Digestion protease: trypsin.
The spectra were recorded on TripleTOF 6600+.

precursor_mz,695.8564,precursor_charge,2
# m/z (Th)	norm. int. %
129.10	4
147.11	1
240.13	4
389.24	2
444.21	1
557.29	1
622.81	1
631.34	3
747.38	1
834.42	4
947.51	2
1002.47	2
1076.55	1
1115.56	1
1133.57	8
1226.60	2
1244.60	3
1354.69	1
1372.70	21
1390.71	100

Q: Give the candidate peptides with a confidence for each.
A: EKGELSKDDLEK
Assignment confidence: confident
Alternative assignments: nothing close

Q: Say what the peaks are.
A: 147.11 y1, 389.24 y3, 747.38 y6, 834.42 y7, 947.51 y8, 1076.55 y9, 1133.57 y10, 631.34 y11++, 444.21 b4, 557.29 b5, 1002.47 b9, 1115.56 b10, 1244.60 b11, 622.81 b11++, 129.10 y1-H2O, 240.13 b2-H2O, 1226.60 b11-H2O, 1390.71 p

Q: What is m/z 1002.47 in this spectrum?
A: The m/z 1002.47 peak is b9, meaning the first 9 residues (EKGELSKDD), charge 1+.

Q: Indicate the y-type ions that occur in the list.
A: y1, y3, y6, y7, y8, y9, y10 and y11.

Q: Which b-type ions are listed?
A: b4, b5, b9, b10 and b11.

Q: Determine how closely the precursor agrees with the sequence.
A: The mass error is -0.4 ppm, as the calculated m/z is 695.8566.